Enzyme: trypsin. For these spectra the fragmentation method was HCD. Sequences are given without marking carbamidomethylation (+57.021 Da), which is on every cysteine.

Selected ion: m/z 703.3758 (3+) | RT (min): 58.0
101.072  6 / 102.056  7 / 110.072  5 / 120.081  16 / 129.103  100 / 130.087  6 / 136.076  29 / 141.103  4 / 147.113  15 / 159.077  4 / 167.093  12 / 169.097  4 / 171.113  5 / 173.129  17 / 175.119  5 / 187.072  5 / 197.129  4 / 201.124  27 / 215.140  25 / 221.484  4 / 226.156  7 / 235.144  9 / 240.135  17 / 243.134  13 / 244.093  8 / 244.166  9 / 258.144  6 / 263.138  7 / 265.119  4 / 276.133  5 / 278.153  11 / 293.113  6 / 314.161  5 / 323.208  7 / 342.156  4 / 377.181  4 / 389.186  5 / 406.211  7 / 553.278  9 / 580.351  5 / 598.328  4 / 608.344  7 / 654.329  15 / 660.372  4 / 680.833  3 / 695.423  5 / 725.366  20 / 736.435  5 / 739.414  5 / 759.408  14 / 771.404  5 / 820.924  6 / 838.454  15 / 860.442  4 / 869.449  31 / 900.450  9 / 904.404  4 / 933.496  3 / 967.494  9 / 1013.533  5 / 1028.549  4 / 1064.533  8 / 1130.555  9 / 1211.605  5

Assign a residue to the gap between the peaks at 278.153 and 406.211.
Peak-to-peak difference 128.058; matches glutamine (Q), residue mass 128.059.

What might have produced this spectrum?
LEKPPKEGVYELATFQMK
Certainty: 99%

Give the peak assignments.
Imm-Q = 101.07; Imm-E = 102.06; Imm-F = 120.08; y1-H2O = 129.10; y1-NH3 = 130.09; Imm-Y = 136.08; y1 = 147.11; a2 = 215.14; b2 = 243.13; y2 = 278.15; int(KPP) = 323.21; int(TFQ) = 377.18; y3-NH3 = 389.19; y3 = 406.21; y4 = 553.28; int(PPKEGV) = 608.34; y5 = 654.33; y6 = 725.37; y14++ = 820.92; y7 = 838.45; y15-H2O++ = 860.44; y15++ = 869.45; y16++ = 933.50; y8 = 967.49; y9 = 1130.56; y10-H2O = 1211.61

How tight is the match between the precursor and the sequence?
Calc. m/z 703.3747, error +1.5 ppm.

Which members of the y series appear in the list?
y1, y2, y3, y4, y5, y6, y7, y8, y9, y14, y15 and y16.

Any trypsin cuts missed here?
The peptide has 1, after K6.

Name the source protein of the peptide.
Protein NipSnap homolog 3A (NIPSNAP3A, Q9UFN0), residues 137 to 154.